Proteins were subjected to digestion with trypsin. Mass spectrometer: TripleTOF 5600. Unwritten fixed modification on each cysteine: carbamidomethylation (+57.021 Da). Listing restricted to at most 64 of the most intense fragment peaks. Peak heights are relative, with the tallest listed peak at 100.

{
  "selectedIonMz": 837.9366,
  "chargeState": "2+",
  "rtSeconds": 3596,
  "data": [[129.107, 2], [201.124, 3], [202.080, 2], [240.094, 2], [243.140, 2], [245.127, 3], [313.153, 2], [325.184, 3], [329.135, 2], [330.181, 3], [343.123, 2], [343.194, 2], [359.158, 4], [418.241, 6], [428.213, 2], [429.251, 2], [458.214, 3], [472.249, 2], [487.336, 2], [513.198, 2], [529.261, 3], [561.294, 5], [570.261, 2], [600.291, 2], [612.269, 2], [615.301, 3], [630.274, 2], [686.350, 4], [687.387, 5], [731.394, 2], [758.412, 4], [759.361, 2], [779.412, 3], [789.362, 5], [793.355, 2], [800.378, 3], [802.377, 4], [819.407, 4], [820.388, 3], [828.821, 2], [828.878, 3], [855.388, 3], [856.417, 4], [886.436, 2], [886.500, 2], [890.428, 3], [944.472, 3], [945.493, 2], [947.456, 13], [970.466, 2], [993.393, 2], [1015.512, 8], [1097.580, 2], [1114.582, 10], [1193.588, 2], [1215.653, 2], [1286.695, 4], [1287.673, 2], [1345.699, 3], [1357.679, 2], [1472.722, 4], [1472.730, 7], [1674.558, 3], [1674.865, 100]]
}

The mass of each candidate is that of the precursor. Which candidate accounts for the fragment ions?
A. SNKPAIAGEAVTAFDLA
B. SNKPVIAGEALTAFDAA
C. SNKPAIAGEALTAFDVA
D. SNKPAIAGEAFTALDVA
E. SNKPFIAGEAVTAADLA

E

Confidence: secure, 99%
Matched peaks:
- y6+, 561.294
- y8+, 731.394
- y14+, 1345.699
- b2+, 202.080
- b3+, 330.181
- b6+, 687.387
- b7+, 758.412
- b9+, 944.472
- b10+, 1015.512
- b11+, 1114.582
- b12+, 1215.653
- b13+, 1286.695
- b15+, 1472.730
- y11-H2O+, 970.466
- b3-NH3+, 313.153
- b11-NH3+, 1097.580
- prec+, 1674.865
- int(TAAD), 359.158
- int(PFIA), 429.251